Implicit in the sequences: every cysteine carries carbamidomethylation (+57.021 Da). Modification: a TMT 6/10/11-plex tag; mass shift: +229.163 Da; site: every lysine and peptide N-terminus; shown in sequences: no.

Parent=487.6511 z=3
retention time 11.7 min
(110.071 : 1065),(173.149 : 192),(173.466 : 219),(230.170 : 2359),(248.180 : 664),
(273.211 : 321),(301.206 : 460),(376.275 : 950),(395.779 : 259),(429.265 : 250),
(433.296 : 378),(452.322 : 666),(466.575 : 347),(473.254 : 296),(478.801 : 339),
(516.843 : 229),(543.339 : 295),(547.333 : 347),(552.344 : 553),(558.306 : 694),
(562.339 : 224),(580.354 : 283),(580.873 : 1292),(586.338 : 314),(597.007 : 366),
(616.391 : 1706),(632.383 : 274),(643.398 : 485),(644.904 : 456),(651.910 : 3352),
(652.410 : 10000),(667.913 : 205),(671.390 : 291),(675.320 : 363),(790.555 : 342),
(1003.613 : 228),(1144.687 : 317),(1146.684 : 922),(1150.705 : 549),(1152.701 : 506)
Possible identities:
1. AGAEIGKK [98%]
PTMs: only the fixed ones | Elemental formula: C57[13C]12H120N13[15N]3O17 | Matched intensity: 27% | Bond coverage: 5 of 7 | Species: Chaetomium thermophilum | Precursor neutral mass: 1459.931 Da | Order taken from the database: G2-A3, G6-K7
Marked peaks: 230.170: tag ion | 273.211: a1 | 301.206: b1 | 376.275: y1 | 395.779: y3++ | 429.265: b3 | 452.322: y4++ | 516.843: y5++ | 543.339: b7++ | 558.306: b4 | 580.873: y7++ | 643.398: a5 | 671.390: b5 | 790.555: y3

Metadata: The origin of the sample is Thermochaetoides thermophila. Sample details: strain: CGMCC 3.17990; material: mycelium; medium: CCM medium; time: 3 days growth; temperature: 30, 50 and 55 °C mixed in one TMT set; fraction: 12. For digestion, trypsin was used. Mass spectrometer Q Exactive Plus, fragmentation HCD.